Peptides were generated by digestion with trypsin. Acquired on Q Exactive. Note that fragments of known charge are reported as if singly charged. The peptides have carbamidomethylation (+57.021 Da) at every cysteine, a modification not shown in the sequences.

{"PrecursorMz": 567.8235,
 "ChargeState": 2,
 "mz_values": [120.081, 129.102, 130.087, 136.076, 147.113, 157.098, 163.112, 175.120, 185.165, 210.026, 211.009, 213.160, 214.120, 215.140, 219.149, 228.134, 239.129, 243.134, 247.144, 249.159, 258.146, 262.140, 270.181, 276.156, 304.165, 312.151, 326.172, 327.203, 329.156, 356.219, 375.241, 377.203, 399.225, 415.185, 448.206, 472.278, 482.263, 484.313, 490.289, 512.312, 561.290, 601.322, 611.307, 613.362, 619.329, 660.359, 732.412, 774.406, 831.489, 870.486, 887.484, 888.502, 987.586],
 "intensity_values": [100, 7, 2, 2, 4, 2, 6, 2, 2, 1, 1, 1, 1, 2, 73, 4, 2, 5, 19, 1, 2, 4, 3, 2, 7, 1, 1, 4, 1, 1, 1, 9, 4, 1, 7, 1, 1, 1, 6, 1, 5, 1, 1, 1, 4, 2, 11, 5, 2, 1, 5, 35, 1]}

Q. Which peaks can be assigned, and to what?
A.
147.113 → y1
276.156 → y2
377.203 → y3
490.289 → y4
619.329 → y5
732.412 → y6
831.489 → y7
888.502 → y8
987.586 → y9
247.144 → b2
304.165 → b3
129.102 → y1-H2O
130.087 → y1-NH3
258.146 → y2-H2O
472.278 → y4-H2O
601.322 → y5-H2O
870.486 → y8-H2O
219.149 → a2
157.098 → int. VG
185.165 → int. VL-CO
213.160 → int. VL
215.140 → int. LT
243.134 → int. LE
270.181 → int. GVL
356.219 → int. LEL
399.225 → int. GVLE
120.081 → imm. F

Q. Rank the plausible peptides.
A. FVGVLELTQ(deam)K - confident, 99%